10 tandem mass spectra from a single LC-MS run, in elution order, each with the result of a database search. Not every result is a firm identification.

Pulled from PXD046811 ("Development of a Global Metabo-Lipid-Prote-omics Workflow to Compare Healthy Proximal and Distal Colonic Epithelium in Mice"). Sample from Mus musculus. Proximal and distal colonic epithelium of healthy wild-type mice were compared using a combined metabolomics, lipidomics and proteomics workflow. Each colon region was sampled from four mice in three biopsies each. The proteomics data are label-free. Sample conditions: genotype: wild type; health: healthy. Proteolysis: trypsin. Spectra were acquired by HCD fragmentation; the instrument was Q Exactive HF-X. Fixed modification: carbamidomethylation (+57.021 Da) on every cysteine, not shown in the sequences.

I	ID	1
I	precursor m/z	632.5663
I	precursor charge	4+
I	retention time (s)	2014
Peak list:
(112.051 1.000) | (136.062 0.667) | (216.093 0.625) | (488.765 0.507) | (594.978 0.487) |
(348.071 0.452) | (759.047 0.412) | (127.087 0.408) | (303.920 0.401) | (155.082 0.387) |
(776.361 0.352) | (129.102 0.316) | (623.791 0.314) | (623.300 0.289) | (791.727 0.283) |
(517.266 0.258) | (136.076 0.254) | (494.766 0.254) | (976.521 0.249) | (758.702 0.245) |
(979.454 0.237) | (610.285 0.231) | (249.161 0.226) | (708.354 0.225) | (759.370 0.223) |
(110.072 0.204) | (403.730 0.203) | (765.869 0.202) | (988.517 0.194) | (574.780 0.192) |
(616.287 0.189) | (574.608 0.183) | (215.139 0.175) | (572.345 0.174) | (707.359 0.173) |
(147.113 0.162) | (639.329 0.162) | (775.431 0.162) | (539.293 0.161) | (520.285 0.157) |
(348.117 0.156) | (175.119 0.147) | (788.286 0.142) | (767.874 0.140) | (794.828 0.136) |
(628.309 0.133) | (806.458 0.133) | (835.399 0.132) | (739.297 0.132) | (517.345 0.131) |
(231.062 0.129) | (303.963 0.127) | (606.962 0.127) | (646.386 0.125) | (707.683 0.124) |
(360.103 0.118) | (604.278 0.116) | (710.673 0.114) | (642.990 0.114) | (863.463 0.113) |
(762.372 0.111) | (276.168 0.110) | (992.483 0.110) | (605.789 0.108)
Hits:
#1 GPVGPHGPP[+15.9949]GKDGTSGHP[+15.9949]GPIGP[+15.9949]PGPR 0.20
#2 GPVGPHGP[+15.9949]PGKDGTSGHP[+15.9949]GPIGPP[+15.9949]GPR 0.15
The fragments leave the site open.
Explained peaks, taking the likeliest candidate: 488.77 (y10 2+); 127.09 (a2); 155.08 (b2); 776.36 (b17 2+); 791.73 (y25 3+); 976.52 (y10); 758.70 (y24 3+); 708.35 (y15 2+); 110.07 (imm. H); 403.73 (y8 2+); 765.87 (y16 2+); 574.61 (b19 3+); 539.29 (y5); 175.12 (y1); 628.31 (precursor-NH3 4+); 806.46 (y8); 606.96 (b20 3+); 863.46 (y9)

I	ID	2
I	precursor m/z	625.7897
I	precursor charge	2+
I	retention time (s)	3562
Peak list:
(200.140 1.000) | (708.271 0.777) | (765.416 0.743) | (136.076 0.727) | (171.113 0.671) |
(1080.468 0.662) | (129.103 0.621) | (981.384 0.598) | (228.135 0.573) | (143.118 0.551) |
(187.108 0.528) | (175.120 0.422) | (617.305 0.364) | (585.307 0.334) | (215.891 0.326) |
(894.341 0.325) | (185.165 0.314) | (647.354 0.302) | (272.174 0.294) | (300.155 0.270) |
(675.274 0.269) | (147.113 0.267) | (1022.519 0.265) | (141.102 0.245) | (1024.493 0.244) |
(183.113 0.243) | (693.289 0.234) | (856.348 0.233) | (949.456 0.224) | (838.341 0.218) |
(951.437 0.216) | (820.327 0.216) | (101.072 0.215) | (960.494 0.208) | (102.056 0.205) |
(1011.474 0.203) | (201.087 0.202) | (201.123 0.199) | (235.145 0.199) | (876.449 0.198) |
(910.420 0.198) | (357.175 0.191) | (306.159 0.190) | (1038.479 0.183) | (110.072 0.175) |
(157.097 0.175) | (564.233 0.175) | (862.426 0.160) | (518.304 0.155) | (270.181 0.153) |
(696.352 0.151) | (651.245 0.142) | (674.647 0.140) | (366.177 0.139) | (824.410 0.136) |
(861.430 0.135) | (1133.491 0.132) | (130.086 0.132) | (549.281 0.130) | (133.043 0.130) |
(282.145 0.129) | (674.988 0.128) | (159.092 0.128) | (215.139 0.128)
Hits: no peptide assigned

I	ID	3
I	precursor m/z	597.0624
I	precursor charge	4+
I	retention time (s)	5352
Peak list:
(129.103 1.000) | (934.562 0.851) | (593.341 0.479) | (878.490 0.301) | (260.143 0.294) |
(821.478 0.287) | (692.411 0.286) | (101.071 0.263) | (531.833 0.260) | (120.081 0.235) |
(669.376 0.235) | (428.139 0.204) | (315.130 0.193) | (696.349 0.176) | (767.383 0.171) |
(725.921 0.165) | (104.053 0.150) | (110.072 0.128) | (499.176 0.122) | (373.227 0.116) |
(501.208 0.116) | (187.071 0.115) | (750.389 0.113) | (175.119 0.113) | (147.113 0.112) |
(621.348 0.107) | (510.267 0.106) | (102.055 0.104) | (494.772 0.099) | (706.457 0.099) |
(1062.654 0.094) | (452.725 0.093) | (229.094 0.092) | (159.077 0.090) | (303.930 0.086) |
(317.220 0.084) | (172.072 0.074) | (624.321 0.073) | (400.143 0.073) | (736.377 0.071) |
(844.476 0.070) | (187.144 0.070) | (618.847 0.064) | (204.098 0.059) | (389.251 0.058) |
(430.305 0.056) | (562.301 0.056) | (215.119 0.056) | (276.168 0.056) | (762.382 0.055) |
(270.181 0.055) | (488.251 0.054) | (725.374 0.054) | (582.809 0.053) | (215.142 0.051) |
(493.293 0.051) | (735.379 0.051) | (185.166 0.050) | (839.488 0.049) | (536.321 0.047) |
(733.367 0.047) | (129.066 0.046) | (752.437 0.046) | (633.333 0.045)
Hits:
#1 QKHTQAVEELTEQLEQFK[+43.0058]R 0.40
Explained peaks: 101.07 (a1); 120.08 (imm. F); 110.07 (imm. H); 750.39 (y5); 175.12 (y1); 621.35 (y4); 102.06 (imm. E); 624.32 (b11-H2O 2+); 582.81 (b10 2+); 493.29 (y3); 733.37 (y5-NH3); 633.33 (b11 2+)

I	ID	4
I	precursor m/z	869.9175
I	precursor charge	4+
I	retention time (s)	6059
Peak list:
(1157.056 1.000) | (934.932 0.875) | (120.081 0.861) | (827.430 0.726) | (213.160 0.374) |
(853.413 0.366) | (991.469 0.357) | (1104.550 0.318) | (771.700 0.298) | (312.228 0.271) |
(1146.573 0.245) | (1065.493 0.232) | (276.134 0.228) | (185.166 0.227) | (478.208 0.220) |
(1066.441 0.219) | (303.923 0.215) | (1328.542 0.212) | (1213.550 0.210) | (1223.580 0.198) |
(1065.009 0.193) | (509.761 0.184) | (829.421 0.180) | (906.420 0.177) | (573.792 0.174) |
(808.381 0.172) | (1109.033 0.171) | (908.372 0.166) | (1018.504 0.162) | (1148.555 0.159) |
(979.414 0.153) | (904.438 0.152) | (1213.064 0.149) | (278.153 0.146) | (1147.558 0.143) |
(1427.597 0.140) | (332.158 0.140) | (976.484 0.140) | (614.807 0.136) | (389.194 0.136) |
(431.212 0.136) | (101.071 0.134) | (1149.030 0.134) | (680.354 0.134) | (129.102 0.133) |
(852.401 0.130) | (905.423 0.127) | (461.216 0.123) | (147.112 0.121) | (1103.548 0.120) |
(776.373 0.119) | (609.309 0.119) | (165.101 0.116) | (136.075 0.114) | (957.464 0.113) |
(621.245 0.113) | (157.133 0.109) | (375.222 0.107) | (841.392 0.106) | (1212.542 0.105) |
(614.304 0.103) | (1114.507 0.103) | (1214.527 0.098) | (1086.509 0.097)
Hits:
#1 FRCPETLFPP[+15.9949]SFIGMESAGIHETTYNSIMK 0.20
#2 FRCPETLFP[+15.9949]PSFIGMESAGIHETTYNSIMK 0.20
The fragments leave the site open.
Explained peaks, taking the likeliest candidate: 934.93 (y17 2+); 120.08 (imm. F); 991.47 (y18 2+); 1213.55 (y22 2+); 1223.58 (y10); 1065.01 (y19 2+); 906.42 (y16 2+); 1148.56 (b9); 904.44 (b7); 278.15 (y2); 129.10 (y1-H2O); 147.11 (y1); 776.37 (y14 2+); 136.08 (imm. Y); 957.46 (y8); 1086.51 (y9)

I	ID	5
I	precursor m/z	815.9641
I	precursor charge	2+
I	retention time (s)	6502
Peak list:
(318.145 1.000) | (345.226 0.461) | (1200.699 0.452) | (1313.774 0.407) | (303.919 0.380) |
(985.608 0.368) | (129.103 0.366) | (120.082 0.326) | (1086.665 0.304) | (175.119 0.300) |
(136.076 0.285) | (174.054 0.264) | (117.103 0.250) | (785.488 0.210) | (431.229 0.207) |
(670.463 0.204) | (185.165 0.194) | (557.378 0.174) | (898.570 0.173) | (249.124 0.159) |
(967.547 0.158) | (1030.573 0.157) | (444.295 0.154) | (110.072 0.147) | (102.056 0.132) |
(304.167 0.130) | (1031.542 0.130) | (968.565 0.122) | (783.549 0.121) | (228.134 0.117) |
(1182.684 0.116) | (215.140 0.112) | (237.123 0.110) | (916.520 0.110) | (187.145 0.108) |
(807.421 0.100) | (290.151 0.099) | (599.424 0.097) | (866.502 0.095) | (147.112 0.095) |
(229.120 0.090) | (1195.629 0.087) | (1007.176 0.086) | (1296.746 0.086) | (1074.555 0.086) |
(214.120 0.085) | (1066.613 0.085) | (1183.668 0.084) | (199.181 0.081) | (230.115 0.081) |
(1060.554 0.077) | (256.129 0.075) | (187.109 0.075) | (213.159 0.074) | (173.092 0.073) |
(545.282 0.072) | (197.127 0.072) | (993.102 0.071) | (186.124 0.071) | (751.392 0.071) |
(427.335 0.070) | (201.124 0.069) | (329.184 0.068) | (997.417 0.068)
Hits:
#1 VW[+31.9898]INTSDIILVGLR 0.90
Explained peaks: 318.15 (b2); 345.23 (y3); 1200.70 (y11); 1313.77 (y12); 985.61 (y9); 1086.67 (y10); 175.12 (y1); 431.23 (b3); 670.46 (y6); 185.17 (internal-LV-CO); 557.38 (y5); 898.57 (y8); 444.30 (y4); 783.55 (y7); 228.13 (internal-IN); 1182.68 (y11-H2O); 290.15 (a2); 229.12 (internal-DI); 1296.75 (y12-NH3); 1074.56 (b9); 1183.67 (y11-NH3); 213.16 (internal-LV); 545.28 (b4); 201.12 (internal-DI-CO); 329.18 (internal-INT)

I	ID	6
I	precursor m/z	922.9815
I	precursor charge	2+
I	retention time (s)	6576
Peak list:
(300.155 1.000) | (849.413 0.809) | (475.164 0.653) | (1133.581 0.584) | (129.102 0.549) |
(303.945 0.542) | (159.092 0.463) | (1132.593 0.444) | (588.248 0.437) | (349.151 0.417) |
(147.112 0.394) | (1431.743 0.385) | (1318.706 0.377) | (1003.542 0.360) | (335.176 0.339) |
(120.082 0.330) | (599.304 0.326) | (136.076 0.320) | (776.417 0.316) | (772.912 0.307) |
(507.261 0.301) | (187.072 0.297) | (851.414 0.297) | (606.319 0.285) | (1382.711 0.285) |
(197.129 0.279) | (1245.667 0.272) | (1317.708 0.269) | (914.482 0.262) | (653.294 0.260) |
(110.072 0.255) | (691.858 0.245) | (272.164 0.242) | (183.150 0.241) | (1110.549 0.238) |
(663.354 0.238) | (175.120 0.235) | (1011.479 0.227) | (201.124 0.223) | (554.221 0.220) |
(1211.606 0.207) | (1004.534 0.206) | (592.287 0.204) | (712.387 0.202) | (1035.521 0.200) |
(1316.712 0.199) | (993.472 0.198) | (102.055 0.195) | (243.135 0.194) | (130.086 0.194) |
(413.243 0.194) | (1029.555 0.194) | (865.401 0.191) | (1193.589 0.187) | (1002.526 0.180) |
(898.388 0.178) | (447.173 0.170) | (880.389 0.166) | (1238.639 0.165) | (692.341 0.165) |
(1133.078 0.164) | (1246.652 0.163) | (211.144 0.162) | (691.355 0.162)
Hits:
#1 DAILDALENLSGDELKK with an M+1 precursor 0.90
Protein: Apoptosis-associated speck-like protein containing a CARD (Pycard, Q9EPB4)
Explained peaks: 300.16 (b3); 129.10 (y1-H2O); 1132.59 (y10); 147.11 (y1); 1431.74 (y13); 1318.71 (y12 2nd isotope); 1003.54 (y9); 599.30 (b6); 776.42 (y7); 772.91 (y14 2+); 187.07 (b2); 1245.67 (y11); 1317.71 (y12 isotope); 272.16 (a3); 712.39 (b7); 1316.71 (y12); 102.06 (imm. E); 130.09 (y1-NH3); 413.24 (b4)

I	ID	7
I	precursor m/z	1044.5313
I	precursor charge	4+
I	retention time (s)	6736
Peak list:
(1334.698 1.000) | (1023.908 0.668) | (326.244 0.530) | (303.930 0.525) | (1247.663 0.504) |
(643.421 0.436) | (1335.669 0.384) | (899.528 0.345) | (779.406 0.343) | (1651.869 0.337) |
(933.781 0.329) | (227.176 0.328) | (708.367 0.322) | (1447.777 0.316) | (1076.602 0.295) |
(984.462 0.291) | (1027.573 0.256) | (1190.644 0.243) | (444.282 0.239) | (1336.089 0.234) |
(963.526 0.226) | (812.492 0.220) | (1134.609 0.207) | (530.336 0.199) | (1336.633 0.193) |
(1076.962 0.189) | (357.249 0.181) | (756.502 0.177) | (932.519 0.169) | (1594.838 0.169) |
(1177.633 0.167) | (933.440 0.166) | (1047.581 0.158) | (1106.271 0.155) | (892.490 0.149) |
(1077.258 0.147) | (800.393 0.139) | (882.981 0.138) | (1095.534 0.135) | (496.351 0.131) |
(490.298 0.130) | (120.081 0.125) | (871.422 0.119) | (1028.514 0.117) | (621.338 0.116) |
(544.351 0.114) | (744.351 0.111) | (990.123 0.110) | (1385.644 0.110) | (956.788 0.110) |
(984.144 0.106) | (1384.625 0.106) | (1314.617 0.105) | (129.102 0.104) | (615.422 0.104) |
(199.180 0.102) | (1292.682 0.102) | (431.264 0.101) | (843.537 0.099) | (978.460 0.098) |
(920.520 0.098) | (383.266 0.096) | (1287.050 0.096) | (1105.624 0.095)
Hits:
#1 YGVKPHDIFEANDLFENTNHTQVQSTLLALASMAK[+43.0058]TK 0.35
Explained peaks: 779.41 (y7); 933.78 (b24 3+ isotope); 708.37 (y6); 1076.60 (y10); 963.53 (y9); 933.44 (b24 3+); 892.49 (y8); 800.39 (b14 2+); 490.30 (y4); 120.08 (imm. F); 621.34 (y5); 129.10 (y1-H2O)

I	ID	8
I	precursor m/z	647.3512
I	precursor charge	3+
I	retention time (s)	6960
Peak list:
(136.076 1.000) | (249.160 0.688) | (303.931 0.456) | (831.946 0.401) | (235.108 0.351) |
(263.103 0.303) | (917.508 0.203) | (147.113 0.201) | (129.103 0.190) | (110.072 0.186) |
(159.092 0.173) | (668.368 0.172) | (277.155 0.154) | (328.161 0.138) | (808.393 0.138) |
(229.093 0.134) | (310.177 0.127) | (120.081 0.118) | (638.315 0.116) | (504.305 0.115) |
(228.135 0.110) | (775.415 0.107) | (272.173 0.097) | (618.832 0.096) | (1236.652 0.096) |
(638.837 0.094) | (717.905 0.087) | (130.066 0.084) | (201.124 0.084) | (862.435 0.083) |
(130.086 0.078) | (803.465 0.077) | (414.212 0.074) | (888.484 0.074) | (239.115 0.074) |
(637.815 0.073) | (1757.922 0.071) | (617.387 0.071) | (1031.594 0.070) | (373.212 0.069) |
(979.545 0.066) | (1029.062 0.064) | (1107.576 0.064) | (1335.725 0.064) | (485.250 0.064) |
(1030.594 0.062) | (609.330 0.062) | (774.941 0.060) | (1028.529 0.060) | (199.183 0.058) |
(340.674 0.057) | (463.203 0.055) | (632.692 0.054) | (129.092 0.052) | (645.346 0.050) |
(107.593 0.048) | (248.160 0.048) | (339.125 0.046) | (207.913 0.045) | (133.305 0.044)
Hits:
#1 YLNNVVEQLKEWLYK with an M+1 precursor 0.99
Protein: Mitotic spindle assembly checkpoint protein MAD2A (Mad2l1, Q9Z1B5)
Explained peaks: 136.08 (imm. Y); 249.16 (a2); 831.95 (y13 2+); 147.11 (y1); 129.10 (y1-H2O); 159.09 (imm. W); 668.37 (y10 2+); 277.16 (b2); 328.16 (internal-NNV); 229.09 (internal-NN); 310.18 (y2); 228.14 (internal-LN); 618.83 (y9 2+); 1236.65 (y9); 717.91 (y11 2+); 130.09 (y1-NH3); 888.48 (y14 2+); 979.55 (y7); 1335.73 (y10); 609.33 (y4)

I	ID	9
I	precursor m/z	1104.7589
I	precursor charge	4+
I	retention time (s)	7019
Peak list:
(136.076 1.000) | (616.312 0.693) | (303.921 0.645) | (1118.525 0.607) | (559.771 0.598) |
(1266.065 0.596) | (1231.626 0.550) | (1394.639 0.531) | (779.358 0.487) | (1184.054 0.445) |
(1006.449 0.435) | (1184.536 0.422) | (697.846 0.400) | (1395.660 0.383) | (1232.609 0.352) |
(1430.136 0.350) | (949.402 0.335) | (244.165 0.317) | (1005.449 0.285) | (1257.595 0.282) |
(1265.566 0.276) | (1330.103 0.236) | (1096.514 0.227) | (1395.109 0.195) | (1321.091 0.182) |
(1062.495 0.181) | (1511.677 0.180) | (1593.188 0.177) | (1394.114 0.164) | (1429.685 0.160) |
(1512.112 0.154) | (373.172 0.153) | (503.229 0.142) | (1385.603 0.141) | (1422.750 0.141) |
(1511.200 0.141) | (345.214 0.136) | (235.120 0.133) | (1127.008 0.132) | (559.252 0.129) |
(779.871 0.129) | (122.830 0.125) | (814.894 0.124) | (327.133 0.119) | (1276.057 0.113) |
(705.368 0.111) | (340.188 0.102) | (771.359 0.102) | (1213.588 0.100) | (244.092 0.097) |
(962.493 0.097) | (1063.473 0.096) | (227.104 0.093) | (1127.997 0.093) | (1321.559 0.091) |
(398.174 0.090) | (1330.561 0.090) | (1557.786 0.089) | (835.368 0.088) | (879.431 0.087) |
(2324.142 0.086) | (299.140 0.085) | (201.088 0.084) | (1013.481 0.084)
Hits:
#1 HPYFYAPELLYYAEQYN[+0.9840]EILTQCCAEADKESCLTPK 0.85
#2 HPYFYAPELLYYAEQYNEILTQCCAEADKESCLTPK with an M+1 precursor 0.10
The extra dalton could be deamidation or an isotope peak.
Protein: Albumin (Alb, P07724)
Explained peaks, taking the likeliest candidate: 136.08 (imm. Y); 616.31 (b10 2+); 1118.53 (b9); 559.77 (b9 2+); 1266.07 (y21 2+); 1231.63 (b10); 1394.64 (y34 3+); 779.36 (b6); 1184.54 (y20 2+); 697.85 (b11 2+); 1430.14 (y24 2+); 949.40 (y16 2+); 244.17 (y2); 1005.45 (b8); 1330.10 (y22 2+); 1321.09 (y22-H2O 2+); 1062.50 (y18 2+); 1511.68 (y25 2+); 1593.19 (y26 2+); 373.17 (internal-DKE); 503.23 (b8 2+); 1385.60 (y23-H2O 2+); 345.21 (y3); 235.12 (b2); 1127.01 (y19 2+); 814.89 (b13 2+); 327.13 (internal-YY); 705.37 (y6); 340.19 (internal-PEL); 1213.59 (b10-H2O); 962.49 (y8); 227.10 (internal-PE); 1321.56 (y22-NH3 2+); 398.17 (internal-YYA); 879.43 (b14 2+); 299.14 (internal-YY-CO); 201.09 (internal-AE)

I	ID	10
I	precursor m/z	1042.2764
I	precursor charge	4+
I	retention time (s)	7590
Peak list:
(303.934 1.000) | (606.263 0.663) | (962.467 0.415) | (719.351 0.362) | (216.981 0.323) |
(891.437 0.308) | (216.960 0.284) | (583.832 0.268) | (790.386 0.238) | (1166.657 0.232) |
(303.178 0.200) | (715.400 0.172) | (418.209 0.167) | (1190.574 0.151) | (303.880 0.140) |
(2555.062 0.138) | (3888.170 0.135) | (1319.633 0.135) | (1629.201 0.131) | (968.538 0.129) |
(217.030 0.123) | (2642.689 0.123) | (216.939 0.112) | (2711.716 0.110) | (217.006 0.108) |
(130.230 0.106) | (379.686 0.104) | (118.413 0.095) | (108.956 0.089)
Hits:
#1 LAANAFLAQRISSINSISALCEATGADVEEVATAIGMDQR with an M+2 precursor 0.50
Explained peaks: 606.26 (y5); 962.47 (y9); 719.35 (y6); 891.44 (y8); 790.39 (y7); 303.18 (y2); 418.21 (y3); 1190.57 (y11); 1319.63 (y12)